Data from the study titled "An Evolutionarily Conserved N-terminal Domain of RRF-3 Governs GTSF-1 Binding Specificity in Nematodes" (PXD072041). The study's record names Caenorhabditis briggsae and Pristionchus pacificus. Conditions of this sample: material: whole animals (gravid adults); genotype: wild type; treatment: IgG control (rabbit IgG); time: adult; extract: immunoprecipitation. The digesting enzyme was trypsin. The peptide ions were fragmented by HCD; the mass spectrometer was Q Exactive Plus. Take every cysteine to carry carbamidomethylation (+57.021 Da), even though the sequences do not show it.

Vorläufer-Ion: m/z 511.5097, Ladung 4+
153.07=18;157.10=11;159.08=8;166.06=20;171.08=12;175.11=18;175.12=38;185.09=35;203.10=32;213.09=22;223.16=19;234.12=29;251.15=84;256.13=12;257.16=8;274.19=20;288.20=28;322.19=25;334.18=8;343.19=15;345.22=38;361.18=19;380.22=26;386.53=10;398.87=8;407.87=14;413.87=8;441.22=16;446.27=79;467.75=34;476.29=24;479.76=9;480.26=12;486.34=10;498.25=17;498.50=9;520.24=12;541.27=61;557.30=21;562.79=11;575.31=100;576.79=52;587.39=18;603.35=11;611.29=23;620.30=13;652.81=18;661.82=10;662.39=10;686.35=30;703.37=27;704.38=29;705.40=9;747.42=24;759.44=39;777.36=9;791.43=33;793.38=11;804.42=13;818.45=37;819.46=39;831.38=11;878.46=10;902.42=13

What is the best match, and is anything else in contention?
LHAFITHGGM(ox)ASTQETAVR - secure

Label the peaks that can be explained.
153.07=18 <?>;157.10=11 <?>;159.08=8 <internal-AS>;166.06=20 <?>;171.08=12 <?>;175.11=18 <?>;175.12=38 <y1>;185.09=35 <?>;203.10=32 <?>;213.09=22 <?>;223.16=19 <a2>;234.12=29 <?>;251.15=84 <b2>;256.13=12 <?>;257.16=8 <y2-NH3>;274.19=20 <y2>;288.20=28 <?>;322.19=25 <b3>;334.18=8 <?>;343.19=15 <y6-H2O(2+)>;345.22=38 <y3>;361.18=19 <b10(3+)>;380.22=26 <?>;386.53=10 <?>;398.87=8 <?>;407.87=14 <?>;413.87=8 <b12(3+)>;441.22=16 <?>;446.27=79 <y4>;467.75=34 <b9(2+)>;476.29=24 <?>;479.76=9 <?>;480.26=12 <?>;486.34=10 <?>;498.25=17 <?>;498.50=9 <?>;520.24=12 <?>;541.27=61 <b10(2+)>;557.30=21 <y5-H2O>;562.79=11 <?>;575.31=100 <y5>;576.79=52 <b11(2+)>;587.39=18 <?>;603.35=11 <?>;611.29=23 <b12-H2O(2+)>;620.30=13 <b12(2+)>;652.81=18 <?>;661.82=10 <b13-H2O(2+)>;662.39=10 <?>;686.35=30 <y6-NH3>;703.37=27 <y6>;704.38=29 <?>;705.40=9 <?>;747.42=24 <?>;759.44=39 <?>;777.36=9 <?>;791.43=33 <?>;793.38=11 <?>;804.42=13 <y7>;818.45=37 <?>;819.46=39 <?>;831.38=11 <?>;878.46=10 <?>;902.42=13 <?>
Probably mixed in: TTACTVVLR (2+), giving b2 203.10, y2 288.20, y4 486.34, y5 587.39, y6 747.42, y7 818.45